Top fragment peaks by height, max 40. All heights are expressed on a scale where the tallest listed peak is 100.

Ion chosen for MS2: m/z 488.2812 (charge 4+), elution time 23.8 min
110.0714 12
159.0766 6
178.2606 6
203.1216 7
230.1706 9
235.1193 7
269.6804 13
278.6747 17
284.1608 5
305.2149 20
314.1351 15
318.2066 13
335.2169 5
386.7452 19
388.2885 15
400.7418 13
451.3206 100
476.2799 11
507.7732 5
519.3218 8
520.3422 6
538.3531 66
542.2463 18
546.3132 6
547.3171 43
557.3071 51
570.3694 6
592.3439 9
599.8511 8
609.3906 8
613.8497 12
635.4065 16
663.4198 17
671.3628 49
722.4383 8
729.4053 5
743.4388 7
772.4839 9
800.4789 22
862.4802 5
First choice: VMK[+304.2071]HPTDLDASK[+304.2071] - 99%
Modified residues: a TMTpro tag on K3 and a TMTpro tag on K12 | Precursor error: +2.8 ppm | Backbone bonds with an ion: 7 of 11 | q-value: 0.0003 | From protein: Creatine kinase S-type, mitochondrial (Ckmt2, Q6P8J7) | Protein's organism: Mus musculus | Residues whose order the peaks leave open: V1-K3, P5-D7
Labelled peaks: y1 451.3206; y2 538.3531; b7²⁺ 557.3071; b9²⁺ 671.3628; b4 800.4789; whole tag 305.2149; int PTDLD 542.2463; b3 663.4198; int PTD 314.1351; b4²⁺ 400.7418; y2²⁺ 269.6804; b8²⁺ 613.8497; imm. H 110.0714; a4 772.4839; y3 609.3906; int HP 235.1193; a2 203.1216; int AS 159.0766; int K[+304.2071]H 570.3694; y2-H2O 520.3422

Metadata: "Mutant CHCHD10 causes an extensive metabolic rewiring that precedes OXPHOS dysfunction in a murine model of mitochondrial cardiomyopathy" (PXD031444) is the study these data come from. The sample under study is from Mus musculus. Peptides were produced with trypsin as the protease. Spectra from Orbitrap Fusion Lumos, fragmentation method HCD.